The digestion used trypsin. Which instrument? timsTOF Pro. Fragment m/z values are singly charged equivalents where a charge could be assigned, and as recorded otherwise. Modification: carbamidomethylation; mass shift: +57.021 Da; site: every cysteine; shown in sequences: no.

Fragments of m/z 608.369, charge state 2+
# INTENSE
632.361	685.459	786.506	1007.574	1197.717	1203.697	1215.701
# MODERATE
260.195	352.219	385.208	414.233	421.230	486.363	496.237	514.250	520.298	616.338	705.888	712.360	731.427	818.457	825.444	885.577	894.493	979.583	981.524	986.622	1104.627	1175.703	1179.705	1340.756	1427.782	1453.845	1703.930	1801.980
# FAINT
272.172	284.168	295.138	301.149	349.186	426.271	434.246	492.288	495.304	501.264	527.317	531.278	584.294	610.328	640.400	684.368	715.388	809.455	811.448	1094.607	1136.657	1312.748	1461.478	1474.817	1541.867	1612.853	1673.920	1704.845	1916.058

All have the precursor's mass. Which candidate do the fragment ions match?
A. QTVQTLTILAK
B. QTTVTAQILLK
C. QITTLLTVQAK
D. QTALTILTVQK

Option B. Compare the matched b and y ions: 1 for A, 7 for B, 0 for C and 3 for D.

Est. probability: 0.99
Assigned peaks: y2 (260.195), int. TAQ (301.149), int. TAQI (414.233), int. AQIL (426.271), y4 (486.363), b5-NH3 (514.250), b5 (531.278), b6-H2O (584.294), y6 (685.459), b7-H2O (712.360), y7 (786.506), b8-H2O (825.444), y8 (885.577), y9 (986.622)